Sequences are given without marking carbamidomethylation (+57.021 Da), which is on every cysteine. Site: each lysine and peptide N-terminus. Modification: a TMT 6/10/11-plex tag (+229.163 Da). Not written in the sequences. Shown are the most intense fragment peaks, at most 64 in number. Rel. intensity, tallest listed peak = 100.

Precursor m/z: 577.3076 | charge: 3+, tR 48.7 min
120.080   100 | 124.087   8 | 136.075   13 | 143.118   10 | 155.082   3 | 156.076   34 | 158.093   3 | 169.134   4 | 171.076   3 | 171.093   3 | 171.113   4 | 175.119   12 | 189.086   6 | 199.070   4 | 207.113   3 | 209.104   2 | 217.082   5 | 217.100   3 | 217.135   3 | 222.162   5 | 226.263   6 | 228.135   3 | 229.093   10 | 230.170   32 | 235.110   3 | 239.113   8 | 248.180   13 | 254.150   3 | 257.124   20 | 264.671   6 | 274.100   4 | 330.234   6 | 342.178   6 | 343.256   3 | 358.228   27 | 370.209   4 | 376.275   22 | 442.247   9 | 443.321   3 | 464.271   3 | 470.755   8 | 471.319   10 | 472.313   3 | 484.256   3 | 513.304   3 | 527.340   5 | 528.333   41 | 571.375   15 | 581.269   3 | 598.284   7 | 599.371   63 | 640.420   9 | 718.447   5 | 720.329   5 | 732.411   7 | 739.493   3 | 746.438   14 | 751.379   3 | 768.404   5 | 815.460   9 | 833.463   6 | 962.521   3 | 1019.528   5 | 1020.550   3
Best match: QIGAFSEGINNLTH
Estimated probability: 99%
Close rivals: none found
Modifications: only the fixed ones; Theoretical neutral mass: 1728.8998 Da; Intensity explained: 73%; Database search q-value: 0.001; From protein: Liprin-beta-1 (PPFIBP1, Q86W92); Position in protein: 971-984; Specificity: one end was not made by the enzyme; Residues whose order the peaks leave open: none
Peaks accounted for: 156.076 = y1; 257.124 = y2; 370.209 = y3; 484.256 = y4; 598.284 = y5; 768.404 = y7; 358.228 = b1; 471.319 = b2; 528.333 = b3; 599.371 = b4; 746.438 = b5; 833.463 = b6; 962.521 = b7; 1019.528 = b8; 239.113 = y2-18; 581.269 = y5-17; 751.379 = y7-17; 815.460 = b6-18; 330.234 = a1; 443.321 = a2; 571.375 = a4; 718.447 = a5; 143.118 = IG-28 internal; 171.113 = IG internal; 189.086 = SE-28 internal; 199.070 = SE-18 internal; 217.082 = SE internal; 228.135 = IN internal; 229.093 = NN internal; 274.100 = SEG internal; 342.178 = INN internal; 120.080 = imm. F; 230.170 = tag ion

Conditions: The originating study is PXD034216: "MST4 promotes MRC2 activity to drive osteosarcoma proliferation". The origin of the sample is Homo sapiens. Conditions of this sample: strain: SaOS-2; material: osteosarcoma cells; tmt mix: MST4 overexpression and empty vector control, three replicates each. Digestion enzyme: trypsin. Instrument: Orbitrap Fusion (fragmentation by HCD).